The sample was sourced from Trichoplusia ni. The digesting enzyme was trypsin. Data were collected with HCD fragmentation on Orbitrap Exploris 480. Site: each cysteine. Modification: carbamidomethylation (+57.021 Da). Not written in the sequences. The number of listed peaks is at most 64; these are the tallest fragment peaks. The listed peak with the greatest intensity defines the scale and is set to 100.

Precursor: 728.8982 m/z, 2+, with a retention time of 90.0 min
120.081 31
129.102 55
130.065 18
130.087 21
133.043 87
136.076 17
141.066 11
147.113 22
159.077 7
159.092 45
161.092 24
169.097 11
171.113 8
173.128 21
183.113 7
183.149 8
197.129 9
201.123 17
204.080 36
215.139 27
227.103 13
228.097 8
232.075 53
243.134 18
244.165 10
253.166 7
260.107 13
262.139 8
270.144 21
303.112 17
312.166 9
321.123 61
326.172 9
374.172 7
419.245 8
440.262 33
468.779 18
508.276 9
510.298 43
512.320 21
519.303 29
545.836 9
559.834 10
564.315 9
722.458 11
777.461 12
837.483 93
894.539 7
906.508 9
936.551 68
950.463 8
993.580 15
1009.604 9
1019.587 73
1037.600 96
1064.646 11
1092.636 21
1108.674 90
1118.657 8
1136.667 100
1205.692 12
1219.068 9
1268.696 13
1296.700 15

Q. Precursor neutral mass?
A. Evaluating 2 × (m/z − 1.00728) gives 1455.782 Da.

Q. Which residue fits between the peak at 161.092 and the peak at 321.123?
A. The two peaks differ by 160.031; this matches cysteine (C) with carbamidomethylation, residue mass 160.031.

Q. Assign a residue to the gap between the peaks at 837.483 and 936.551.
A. Spacing 99.068 -> valine (V), residue mass 99.068.

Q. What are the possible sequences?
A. LELRPLDVTVCAA
Conf.: 99%

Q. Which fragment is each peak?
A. 133.043: immonium C(cam), 161.092: y2, 173.128: int VT-CO, 183.113: int VT-H2O, 201.123: int VT, 204.080: int CA-CO, 215.139: a2, 232.075: int CA, 243.134: b2, 260.107: int VC, 303.112: y3-H2O, 321.123: y3, 326.172: int PLD, 419.245: b7^2, 468.779: b8^2, 510.298: b9-H2O^2, 512.320: b4, 519.303: b9^2, 559.834: b10-H2O^2, 722.458: b6, 837.483: b7, 936.551: b8, 1009.604: a9, 1019.587: b9-H2O, 1037.600: b9, 1108.674: a10, 1118.657: b10-H2O, 1136.667: b10, 1268.696: a11, 1296.700: b11